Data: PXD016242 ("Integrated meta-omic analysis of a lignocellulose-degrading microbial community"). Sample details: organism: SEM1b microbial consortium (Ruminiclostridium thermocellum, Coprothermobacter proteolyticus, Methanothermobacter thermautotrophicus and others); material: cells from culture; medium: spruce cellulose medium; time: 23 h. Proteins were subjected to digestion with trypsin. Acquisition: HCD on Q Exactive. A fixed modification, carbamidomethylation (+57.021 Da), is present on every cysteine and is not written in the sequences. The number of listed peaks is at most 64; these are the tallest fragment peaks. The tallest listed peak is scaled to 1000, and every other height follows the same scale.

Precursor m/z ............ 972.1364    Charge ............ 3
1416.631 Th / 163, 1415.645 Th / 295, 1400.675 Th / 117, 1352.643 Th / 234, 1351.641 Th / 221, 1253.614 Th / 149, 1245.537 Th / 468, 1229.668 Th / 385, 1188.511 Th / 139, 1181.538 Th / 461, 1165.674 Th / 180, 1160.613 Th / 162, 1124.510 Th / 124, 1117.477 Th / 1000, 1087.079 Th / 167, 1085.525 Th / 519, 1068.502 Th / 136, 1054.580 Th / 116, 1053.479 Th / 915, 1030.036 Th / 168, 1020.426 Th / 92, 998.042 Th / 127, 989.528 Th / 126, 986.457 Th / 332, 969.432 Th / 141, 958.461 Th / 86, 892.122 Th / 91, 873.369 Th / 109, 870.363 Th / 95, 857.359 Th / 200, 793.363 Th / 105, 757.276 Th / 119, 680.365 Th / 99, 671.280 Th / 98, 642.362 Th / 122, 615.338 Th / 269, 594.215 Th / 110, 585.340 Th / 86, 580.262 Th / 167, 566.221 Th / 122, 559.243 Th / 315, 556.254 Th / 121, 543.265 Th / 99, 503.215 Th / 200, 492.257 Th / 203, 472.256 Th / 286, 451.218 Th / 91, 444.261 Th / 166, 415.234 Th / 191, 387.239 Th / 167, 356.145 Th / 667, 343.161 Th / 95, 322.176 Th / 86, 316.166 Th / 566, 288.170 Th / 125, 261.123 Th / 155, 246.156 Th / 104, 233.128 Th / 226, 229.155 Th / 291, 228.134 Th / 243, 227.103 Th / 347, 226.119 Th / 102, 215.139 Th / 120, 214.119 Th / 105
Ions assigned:
| m/z | ion |
|---|---|
| 226.119 | int(GAP) |
| 228.134 | int(GLG) |
| 246.156 | y2 |
| 316.166 | int(PAF) |
| 415.234 | int(VPAF) |
| 472.256 | int(PAFVG) |
| 492.257 | y4-64 |
| 556.254 | y4 |
| 559.243 | y8^2 |
| 585.340 | int(PAFVGL) |
| 594.215 | b6-17 |
| 671.280 | y5 |
| 793.363 | y6-64 |
| 857.359 | y6 |
| 873.369 | b8 |
| 958.461 | a9 |
| 969.432 | b9-17 |
| 986.457 | b9 |
| 1020.426 | y7 |
| 1053.479 | y8-64 |
| 1068.502 | b10-17 |
| 1085.525 | b10 |
| 1117.477 | y8 |
| 1124.510 | y9-64 |
| 1181.538 | y10-64 |
| 1188.511 | y9 |
| 1245.537 | y10 |
| 1253.614 | b12 |
| 1351.641 | y12-64 |
| 1352.643 | y24^2 |
| 1400.675 | b13 |
| 1415.645 | y12 |
Best hit: VE[Dehydrated]DNNGVYLVPAFVGLGAPYWDM[Oxidation]YAR
Estimated confidence: tentative, 55%
Other contenders: VED[Dehydrated]NNGVYLVPAFVGLGAPYWDM[Oxidation]YAR [doubtful, 30%]; none of these [doubtful, 15%]
From protein: Glycerol kinase (glpK, F4LVR2)
Taxon: Tepidanaerobacter acetatoxydans
Neutral mass: 2913.387 Da